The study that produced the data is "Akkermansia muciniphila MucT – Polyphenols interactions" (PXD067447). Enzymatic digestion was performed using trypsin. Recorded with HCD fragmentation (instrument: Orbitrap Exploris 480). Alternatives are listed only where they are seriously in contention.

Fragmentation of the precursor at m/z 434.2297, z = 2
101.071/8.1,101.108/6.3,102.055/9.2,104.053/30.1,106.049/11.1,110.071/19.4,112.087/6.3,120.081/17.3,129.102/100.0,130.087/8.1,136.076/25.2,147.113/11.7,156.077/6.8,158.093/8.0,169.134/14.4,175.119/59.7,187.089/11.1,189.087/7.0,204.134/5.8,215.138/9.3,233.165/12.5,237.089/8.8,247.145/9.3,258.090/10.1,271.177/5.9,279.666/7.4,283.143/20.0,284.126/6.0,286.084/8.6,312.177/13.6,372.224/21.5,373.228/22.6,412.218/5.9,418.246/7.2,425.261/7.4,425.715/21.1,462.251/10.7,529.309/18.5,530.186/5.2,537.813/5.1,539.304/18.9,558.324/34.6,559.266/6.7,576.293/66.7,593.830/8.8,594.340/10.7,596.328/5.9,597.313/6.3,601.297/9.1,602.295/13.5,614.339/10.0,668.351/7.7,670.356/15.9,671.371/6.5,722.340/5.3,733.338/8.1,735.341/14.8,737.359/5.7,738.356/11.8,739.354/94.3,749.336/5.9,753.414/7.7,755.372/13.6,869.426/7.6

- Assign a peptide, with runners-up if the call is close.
  KYNACIR (almost certain, 99%)

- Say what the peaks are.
  101.108 → a1
112.087 → immonium R-NH3
136.076 → immonium Y
158.093 → y1-NH3
175.119 → y1
271.177 → y2-NH3
425.715 → precursor-NH3++
462.251 → y4
559.266 → y5-NH3
576.293 → y5
722.340 → y6-NH3
739.354 → y6

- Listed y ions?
  y1, y4, y5 and y6.

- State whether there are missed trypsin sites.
  1 (after K1).

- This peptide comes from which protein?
  Alpha/beta hydrolase (Amuc_0194, B2UM89), residues 63 to 69.

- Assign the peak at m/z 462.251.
  m/z: 462.251 | Ion: y4 | Description: the last 4 residues (ACIR), charge 1+